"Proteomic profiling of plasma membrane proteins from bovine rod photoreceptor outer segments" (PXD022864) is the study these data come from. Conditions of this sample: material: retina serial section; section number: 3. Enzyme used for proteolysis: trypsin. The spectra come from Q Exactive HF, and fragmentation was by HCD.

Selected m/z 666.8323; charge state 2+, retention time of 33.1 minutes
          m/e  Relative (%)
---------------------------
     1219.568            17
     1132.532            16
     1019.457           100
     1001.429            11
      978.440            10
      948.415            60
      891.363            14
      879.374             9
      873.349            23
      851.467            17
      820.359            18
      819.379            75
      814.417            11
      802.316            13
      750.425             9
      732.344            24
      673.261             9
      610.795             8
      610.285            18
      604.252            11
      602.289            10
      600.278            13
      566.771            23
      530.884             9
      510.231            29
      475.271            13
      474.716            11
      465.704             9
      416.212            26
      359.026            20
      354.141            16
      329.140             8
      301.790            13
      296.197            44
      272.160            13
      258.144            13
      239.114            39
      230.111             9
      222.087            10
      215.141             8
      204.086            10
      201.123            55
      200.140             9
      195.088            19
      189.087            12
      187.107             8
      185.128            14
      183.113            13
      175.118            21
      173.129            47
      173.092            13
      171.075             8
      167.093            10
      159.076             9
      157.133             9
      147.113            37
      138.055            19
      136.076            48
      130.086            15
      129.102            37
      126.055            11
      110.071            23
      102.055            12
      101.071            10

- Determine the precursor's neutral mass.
  The neutral mass is 1331.650 Da, from (m/z − 1.00728) × 2.

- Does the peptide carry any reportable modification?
  Yes; carbamidomethylation on C7.

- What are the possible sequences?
  LSIAESC[Carbamidomethyl]RPGDK
Probability correct: 0.99

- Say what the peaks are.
  imm(E) at 102.055, y1-H2O at 129.102, y1-NH3 at 130.086, y1 at 147.113, internal-IA-CO at 157.133, a2 at 173.129, b2-H2O at 183.113, internal-IA at 185.128, b2 at 201.123, internal-SIA at 272.160, b3-H2O at 296.197, y4 at 416.212, y8-H2O++ at 465.704, y8++ at 474.716, y9++ at 510.231, y10++ at 566.771, y11++ at 610.285, y6 at 732.344, y7 at 819.379, y8 at 948.415, y9-H2O at 1001.429, y9 at 1019.457, y10 at 1132.532, y11 at 1219.568

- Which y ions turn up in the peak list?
  y1, y4, y6, y7, y8, y9, y10 and y11.

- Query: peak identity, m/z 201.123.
  At m/z 201.123 the ion is b2, which denotes the first 2 residues (LS), charge 1+.

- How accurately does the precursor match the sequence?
  From the calculated m/z, 666.8325, an error of -0.2 ppm follows.

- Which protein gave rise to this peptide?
  Succinate dehydrogenase [ubiquinone] flavoprotein subunit, mitochondrial (SDHA, P31039, Bos taurus), residues 470 to 481; the same sequence is also encoded elsewhere (other genes: 1).